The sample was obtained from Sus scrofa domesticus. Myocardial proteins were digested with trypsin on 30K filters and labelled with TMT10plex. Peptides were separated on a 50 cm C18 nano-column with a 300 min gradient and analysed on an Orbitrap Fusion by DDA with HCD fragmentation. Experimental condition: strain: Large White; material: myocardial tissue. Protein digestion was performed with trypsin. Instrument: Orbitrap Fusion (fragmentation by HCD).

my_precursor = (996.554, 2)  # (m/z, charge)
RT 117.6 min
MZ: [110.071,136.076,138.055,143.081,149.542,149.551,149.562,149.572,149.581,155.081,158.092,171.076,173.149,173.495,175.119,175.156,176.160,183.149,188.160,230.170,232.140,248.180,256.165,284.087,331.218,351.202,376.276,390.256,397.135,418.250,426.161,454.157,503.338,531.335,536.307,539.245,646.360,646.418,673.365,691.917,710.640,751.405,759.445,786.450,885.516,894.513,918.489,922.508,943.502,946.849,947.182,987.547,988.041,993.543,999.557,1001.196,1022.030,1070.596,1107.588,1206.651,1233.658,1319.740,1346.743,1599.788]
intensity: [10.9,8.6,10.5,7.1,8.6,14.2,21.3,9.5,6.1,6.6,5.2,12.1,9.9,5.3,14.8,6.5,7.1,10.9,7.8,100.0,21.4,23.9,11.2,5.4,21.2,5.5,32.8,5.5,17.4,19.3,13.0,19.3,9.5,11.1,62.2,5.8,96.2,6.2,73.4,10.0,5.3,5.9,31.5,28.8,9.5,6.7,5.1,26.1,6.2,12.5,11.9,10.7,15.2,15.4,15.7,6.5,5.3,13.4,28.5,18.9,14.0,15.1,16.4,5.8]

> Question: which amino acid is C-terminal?
K, lysine.

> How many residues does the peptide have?
The peptide has 13 residues.

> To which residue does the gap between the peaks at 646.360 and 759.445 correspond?
Gap: 113.085 | Match: leucine or isoleucine (L/I) | Residue mass: 113.084

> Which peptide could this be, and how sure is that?
1) [TMT6plex]-TSLDLYANVIHC[Carbamidomethyl]K[TMT6plex] (99%)

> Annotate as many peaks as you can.
ion	m/z
imm H	110.07
imm Y	136.08
tag ion	230.17
b1	331.22
y1	376.28
a2	390.26
b2	418.25
a3	503.34
b3	531.34
y2	536.31
b4	646.36
y3	673.37
b5	759.45
y4	786.45
y5	885.52
a6	894.51
b6	922.51
prec-18(2+)	987.55
prec-17(2+)	988.04
b7	993.54
y6	999.56
y7	1070.60
b8	1107.59
b9	1206.65
y8	1233.66
b10	1319.74
y9	1346.74

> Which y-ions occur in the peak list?
y1, y2, y3, y4, y5, y6, y7, y8 and y9.

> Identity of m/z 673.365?
m/z 673.365: y3, the last 3 residues (HCK), charge 1+.

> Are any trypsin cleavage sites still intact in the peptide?
There are none.

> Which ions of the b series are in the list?
b1, b2, b3, b4, b5, b6, b7, b8, b9 and b10.